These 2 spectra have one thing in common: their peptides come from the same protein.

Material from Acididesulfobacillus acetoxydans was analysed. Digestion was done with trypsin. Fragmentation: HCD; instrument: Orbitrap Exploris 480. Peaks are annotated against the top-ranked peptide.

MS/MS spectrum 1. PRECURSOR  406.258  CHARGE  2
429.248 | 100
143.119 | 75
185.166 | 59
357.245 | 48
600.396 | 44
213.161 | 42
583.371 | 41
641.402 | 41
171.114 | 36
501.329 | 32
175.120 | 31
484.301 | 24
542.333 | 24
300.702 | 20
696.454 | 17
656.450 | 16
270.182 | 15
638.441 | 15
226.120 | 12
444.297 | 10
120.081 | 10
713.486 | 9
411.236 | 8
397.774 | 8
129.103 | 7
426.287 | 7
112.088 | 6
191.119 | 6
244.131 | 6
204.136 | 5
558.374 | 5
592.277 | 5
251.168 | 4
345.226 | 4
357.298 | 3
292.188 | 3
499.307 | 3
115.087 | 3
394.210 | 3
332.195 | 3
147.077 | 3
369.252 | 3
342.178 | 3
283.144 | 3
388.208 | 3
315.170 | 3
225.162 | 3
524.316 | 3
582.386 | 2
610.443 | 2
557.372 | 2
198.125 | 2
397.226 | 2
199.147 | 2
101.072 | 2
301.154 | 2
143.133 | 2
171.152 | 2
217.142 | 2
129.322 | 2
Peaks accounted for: {"y_2 +GK": 204.136, "y_3 +Q": 332.195, "y_4 +P": 429.248, "y_5 +L": 542.333, "y_6 +V": 641.402, "b_2 +AV": 171.114, "b_3 +V": 270.182, "y_1-H2O": 129.103, "y_3-NH3": 315.170, "y_4-H2O": 411.236, "a_2": 143.119, "int(PQG)": 283.144, "immonium Q": 101.072}
Sequences that fit:
1. AVVLPQGK (confident)

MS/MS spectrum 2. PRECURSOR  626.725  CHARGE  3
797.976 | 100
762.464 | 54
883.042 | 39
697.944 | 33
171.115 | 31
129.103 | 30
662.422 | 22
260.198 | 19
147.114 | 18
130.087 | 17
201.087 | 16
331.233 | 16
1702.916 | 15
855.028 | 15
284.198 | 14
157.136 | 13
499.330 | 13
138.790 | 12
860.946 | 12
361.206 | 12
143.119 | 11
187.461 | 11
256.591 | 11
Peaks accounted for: {"y_1 +K": 147.114, "y_2 +L": 260.198, "y_3 +A": 331.233, "y_12++": 662.422, "y_13++ +A": 697.944, "y_14++ +E": 762.464, "y_15++ +A": 797.976, "y_17++ +GL": 883.042, "b_2 +LG": 171.115, "b_3 +L": 284.198, "y_1-H2O": 129.103, "y_1-NH3": 130.087, "a_2": 143.119, "int(AE)": 201.087}
Sequences that fit:
1. LGLAEAAESLRPLLIALK (confident)

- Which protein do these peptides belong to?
  Nuclease SbcCD subunit C (DEACI_0396, A0A8S0VVR2).

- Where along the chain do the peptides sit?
  AVVLPQGK (148-155), LGLAEAAESLRPLLIALK (282-299).

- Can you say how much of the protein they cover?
  Coverage 2% (26/1204 residues).